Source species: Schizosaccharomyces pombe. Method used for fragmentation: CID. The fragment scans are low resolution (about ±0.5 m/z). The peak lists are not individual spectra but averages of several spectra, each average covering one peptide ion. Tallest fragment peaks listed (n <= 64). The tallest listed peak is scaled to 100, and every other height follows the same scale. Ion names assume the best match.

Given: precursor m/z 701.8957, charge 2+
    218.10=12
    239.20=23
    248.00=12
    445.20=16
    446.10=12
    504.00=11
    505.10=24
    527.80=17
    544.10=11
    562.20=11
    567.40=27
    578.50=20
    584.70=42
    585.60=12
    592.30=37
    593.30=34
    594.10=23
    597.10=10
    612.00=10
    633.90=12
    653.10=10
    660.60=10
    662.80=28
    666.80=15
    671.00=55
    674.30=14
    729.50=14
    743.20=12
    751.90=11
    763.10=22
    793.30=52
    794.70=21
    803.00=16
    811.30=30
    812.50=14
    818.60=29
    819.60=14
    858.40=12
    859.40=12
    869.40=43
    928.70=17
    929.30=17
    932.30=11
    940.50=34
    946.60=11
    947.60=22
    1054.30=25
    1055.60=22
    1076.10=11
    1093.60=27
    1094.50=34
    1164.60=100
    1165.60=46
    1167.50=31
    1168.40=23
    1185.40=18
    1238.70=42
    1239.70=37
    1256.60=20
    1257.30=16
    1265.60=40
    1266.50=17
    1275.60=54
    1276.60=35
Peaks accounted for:
* 1164.60 = y10
* 793.30 = b7-H2O
* 1165.60 = y10 M+1
* 1238.70 = b11-H2O
* 1265.60 = y11
* 1239.70 = b11-H2O M+1
* 592.30 = y5
* 940.50 = b8-H2O
* 1167.50 = b10-H2O
* 811.30 = b7
* 818.60 = y7
* 1093.60 = y9
* 239.20 = b2
* 1168.40 = b10-H2O M+1
* 1055.60 = b9-NH3
* 1256.60 = b11
* 1266.50 = y11 M+1
* 445.20 = y4
* 819.60 = y7 M+1
* 218.10 = y2
* 946.60 = y8
Possible peptides:
  HTAFQLLFNIAK - 0.99
Mods: none | Calculated mass: 1401.7769 Da | Matched intensity: 44% | Species: Schizosaccharomyces pombe